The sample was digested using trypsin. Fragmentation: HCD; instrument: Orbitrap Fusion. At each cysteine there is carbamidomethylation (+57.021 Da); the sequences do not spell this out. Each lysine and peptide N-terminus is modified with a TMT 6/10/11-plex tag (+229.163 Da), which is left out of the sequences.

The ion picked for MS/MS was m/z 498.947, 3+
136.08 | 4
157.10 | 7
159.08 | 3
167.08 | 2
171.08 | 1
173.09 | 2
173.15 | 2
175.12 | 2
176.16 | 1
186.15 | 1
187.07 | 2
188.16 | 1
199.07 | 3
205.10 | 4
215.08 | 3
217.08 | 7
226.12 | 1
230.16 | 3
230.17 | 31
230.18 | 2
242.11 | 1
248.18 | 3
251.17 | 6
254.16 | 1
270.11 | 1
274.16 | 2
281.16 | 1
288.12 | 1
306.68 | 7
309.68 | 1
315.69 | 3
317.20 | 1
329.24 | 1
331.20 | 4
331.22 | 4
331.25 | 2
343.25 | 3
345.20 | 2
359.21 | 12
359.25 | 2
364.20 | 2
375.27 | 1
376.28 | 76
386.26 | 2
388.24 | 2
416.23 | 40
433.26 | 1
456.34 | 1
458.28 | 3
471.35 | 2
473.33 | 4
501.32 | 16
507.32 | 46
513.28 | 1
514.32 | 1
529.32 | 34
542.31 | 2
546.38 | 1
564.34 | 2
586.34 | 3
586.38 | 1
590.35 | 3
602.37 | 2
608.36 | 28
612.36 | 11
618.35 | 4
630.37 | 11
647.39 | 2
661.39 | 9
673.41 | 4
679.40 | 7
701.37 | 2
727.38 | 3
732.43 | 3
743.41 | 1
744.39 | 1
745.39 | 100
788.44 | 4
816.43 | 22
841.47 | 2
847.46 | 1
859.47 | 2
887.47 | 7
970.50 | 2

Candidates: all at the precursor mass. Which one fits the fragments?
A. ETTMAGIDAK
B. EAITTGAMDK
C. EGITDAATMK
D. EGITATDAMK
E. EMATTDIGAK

It is C, EGITDAATMK. The number of matched b and y ions is 2 for A, 2 for B, 12 for C, 7 for D and 2 for E.

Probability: 99%
What each peak is: 159.08 (internal DA-CO); 173.09 (internal AT); 187.07 (internal DA); 199.07 (internal TD-H2O); 217.08 (internal TD); 230.17 (cleaved tag); 254.16 (y2++); 270.11 (internal TDA-H2O); 288.12 (internal TDA); 331.20 (y4-H2O++); 331.22 (a1+); 359.21 (b1+); 359.25 (y1-NH3+); 376.28 (y1+); 388.24 (a2+); 416.23 (b2+); 501.32 (a3+); 507.32 (y2+); 529.32 (b3+); 590.35 (y3-H2O+); 602.37 (a4+); 608.36 (y3+); 612.36 (b4-H2O+); 630.37 (b4+); 661.39 (y4-H2O+); 679.40 (y4+); 727.38 (b5-H2O+); 732.43 (y5-H2O+); 745.39 (b5+); 788.44 (a6+); 816.43 (b6+); 847.46 (y6-H2O+); 859.47 (a7+); 887.47 (b7+); 970.50 (b8-H2O+)